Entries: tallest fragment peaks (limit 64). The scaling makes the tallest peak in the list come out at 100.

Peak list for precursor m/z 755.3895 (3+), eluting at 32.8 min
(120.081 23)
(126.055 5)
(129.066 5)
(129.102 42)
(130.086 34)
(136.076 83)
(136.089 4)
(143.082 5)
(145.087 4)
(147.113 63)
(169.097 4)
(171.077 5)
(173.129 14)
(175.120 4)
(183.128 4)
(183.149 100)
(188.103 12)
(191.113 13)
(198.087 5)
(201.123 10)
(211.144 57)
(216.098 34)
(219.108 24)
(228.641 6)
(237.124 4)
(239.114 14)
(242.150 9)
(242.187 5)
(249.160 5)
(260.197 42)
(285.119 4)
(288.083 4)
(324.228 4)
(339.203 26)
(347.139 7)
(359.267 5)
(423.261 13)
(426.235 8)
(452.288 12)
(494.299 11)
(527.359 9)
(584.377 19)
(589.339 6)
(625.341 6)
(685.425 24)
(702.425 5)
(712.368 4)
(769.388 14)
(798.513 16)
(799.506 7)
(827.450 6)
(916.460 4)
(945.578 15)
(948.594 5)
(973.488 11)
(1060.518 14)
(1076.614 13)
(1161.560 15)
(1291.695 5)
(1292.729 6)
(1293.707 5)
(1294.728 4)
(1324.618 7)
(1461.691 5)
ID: LPIQLHTHYTSGFGSMAYLK
Probability correct: 99%
Chemical formula: C105H158N26O28S
Error: +0.3 ppm
Share of listed intensity explained: 66%
Cleavages seen: 17 of 19
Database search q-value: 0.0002
Neutral mass: 2263.147 Da
Order not fixed by the main ion series: L1-P2, L5-H6
Peaks accounted for: 147.11: y1, 260.20: y2, 423.26: y3, 494.30: y4, 625.34: y5, 712.37: y6, 769.39: y7, 916.46: y8, 973.49: y9, 1060.52: y10, 1161.56: y11, 1324.62: y12, 1461.69: y13, 211.14: b2, 324.23: b3, 452.29: b4, 702.43: b6, 1291.70: b11, 129.10: y1-H2O, 130.09: y1-NH3, 242.19: y2-H2O, 183.15: a2, 239.11: internal HT, 242.15: internal IQ, 339.20: internal PIQ, 347.14: internal GSMA, 120.08: immonium F, 136.08: immonium Y
Likely co-fragmented peptide: NTSQMFITGPAVIK/2 at m/z 753.90, with 216.10: b2, 359.27: y3, 527.36: y5, 584.38: y6, 685.43: y7, 798.51: y8, 945.58: y9, 1076.61: y10

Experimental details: Enzymatic digestion was performed using trypsin. Measured on Q Exactive HF (HCD).